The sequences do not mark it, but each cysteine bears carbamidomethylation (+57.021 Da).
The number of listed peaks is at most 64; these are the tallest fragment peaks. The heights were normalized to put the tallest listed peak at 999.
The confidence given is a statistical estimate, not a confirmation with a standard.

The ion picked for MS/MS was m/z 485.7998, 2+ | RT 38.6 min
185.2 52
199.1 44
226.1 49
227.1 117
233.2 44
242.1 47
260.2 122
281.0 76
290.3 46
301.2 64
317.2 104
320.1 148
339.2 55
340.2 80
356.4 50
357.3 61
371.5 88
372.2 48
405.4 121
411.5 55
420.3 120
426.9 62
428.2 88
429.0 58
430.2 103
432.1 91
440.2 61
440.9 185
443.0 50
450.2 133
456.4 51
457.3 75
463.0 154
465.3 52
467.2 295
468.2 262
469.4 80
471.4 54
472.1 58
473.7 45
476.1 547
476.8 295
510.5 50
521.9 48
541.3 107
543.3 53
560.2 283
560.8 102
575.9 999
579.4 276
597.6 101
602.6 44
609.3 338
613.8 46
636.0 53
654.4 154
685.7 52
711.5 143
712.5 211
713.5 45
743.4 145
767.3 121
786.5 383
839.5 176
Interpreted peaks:
260.2 → y(2)
317.2 → y(3)
430.2 → y(4)
543.3 → y(5)
786.5 → y(8)
450.2 → y(9)^2
185.2 → b(2)
242.1 → b(3)
428.2 → b(5)
541.3 → b(6)
654.4 → b(7)
839.5 → b(9)
420.3 → b(9)^2
711.5 → b(8) or y(7)-18
476.8 → precursor-18^2
First choice: ALGGEIIGKL
ID confidence: 0.99
PTMs: none | Formula: C44H79N11O13 | Calculated monoisotopic mass: 969.5859 Da | Explained intensity: 25% | Bond coverage: 8 of 9 | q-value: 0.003 | Protein's organism: Bacillus subtilis | Measured neutral mass: 969.585 Da | Order not shown by the fragments: G4-E5

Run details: The origin of the sample is Bacillus subtilis subsp. subtilis str. 168. The sample: strain: 168 trp+; material: cells (intracellular proteins); extract: Lys-C digest; method: LTQ Orbitrap Elite, CID. Spectra were acquired by CID fragmentation. MS2 resolution: low (0.5 m/z tolerance).